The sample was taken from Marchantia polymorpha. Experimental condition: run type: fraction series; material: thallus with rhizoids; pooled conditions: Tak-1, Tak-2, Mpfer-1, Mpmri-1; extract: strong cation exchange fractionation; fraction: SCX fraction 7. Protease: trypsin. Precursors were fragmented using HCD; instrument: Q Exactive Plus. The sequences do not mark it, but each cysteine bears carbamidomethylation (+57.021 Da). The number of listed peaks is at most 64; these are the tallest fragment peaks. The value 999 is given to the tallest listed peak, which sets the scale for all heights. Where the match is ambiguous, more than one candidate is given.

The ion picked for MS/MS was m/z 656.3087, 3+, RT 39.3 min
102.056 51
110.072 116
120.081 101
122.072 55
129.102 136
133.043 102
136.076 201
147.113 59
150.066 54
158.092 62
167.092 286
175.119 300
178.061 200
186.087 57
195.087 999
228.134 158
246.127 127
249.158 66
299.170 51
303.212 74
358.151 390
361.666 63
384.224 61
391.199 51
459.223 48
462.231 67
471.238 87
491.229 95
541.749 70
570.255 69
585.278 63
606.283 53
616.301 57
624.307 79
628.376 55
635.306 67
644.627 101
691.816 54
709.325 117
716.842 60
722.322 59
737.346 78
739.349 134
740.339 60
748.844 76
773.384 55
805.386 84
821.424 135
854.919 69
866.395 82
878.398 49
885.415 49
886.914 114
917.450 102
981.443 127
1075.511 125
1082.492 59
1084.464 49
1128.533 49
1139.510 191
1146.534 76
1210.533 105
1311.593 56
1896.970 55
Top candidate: GHYLNATAGTCEEM[+15.9949]LKR (confidence 99%)
Mods: oxidation on M14; Monoisotopic mass: 1965.9037 Da; Explained intensity: 73%; Bond coverage: 12 of 16; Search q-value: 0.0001; Source protein: Ribulose bisphosphate carboxylase large chain (rbcL, P06292); Organism: Marchantia polymorpha; Measured neutral mass: 1965.904 Da; Residues the ladder does not order: G1-H2, E12-L15
Labelled peaks: 102.06 immonium E, 110.07 immonium H, 133.04 immonium C(cam), 136.08 immonium Y, 158.09 y_1-NH3, 167.09 a_2, 175.12 y_1, 186.09 int(NA), 195.09 b_2, 228.13 int(LN), 299.17 int(LNA), 303.21 y_2, 358.15 b_3, 459.22 y_7-CH4SO²⁺, 462.23 int(YLNA), 471.24 b_4, 491.23 y_7²⁺, 541.75 y_8²⁺, 570.26 y_9²⁺, 585.28 b_5, 628.38 y_5-CH4SO, 691.82 y_12²⁺, 716.84 y_13-CH4SO²⁺, 739.35 b_7-H2O, 740.34 b_7-NH3, 748.84 y_13²⁺, 773.38 y_14-CH4SO²⁺, 805.39 y_14²⁺, 821.42 y_6, 854.92 y_15-CH4SO²⁺, 878.40 y_15-NH3²⁺, 885.42 b_9, 886.91 y_15²⁺, 917.45 y_7-CH4SO, 981.44 y_7, 1075.51 y_9-CH4SO, 1082.49 y_8, 1139.51 y_9, 1210.53 y_10, 1311.59 y_11